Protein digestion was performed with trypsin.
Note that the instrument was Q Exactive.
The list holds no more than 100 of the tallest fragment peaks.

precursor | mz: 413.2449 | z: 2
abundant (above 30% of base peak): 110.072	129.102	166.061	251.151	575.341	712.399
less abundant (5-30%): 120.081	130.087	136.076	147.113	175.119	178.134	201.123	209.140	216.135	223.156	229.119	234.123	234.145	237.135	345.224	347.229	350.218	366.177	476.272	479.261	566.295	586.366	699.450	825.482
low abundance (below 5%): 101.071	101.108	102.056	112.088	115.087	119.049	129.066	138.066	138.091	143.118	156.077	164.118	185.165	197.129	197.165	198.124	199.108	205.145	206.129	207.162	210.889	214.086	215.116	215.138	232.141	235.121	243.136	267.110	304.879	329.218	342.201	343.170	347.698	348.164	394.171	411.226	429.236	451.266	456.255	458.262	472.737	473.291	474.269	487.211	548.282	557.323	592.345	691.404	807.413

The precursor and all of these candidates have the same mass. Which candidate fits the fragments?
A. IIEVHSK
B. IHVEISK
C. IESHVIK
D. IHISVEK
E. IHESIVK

(B)
Totals of matched b and y ions: 4 for A, 10 for B, 4 for C, 5 for D and 4 for E.

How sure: near certain, 99%
Fragment assignments:
101.108,imm(K)
102.056,imm(E)
110.072,imm(H)
129.102,y1-H2O
130.087,y1-NH3
147.113,y1
201.123,internal-IS
209.140,internal-HV-CO
215.138,internal-EI-CO
216.135,y2-H2O
223.156,a2
229.119,internal-VE
234.145,y2
237.135,internal-HV
243.136,internal-EI
251.151,b2
329.218,y3-H2O
342.201,internal-VEI
347.229,y3
347.698,y6-H2O++
348.164,internal-HVE-H2O
350.218,b3
366.177,internal-HVE
429.236,internal-VEIS
451.266,a4
458.262,y4-H2O
476.272,y4
479.261,b4
575.341,y5
592.345,b5
712.399,y6
825.482,prec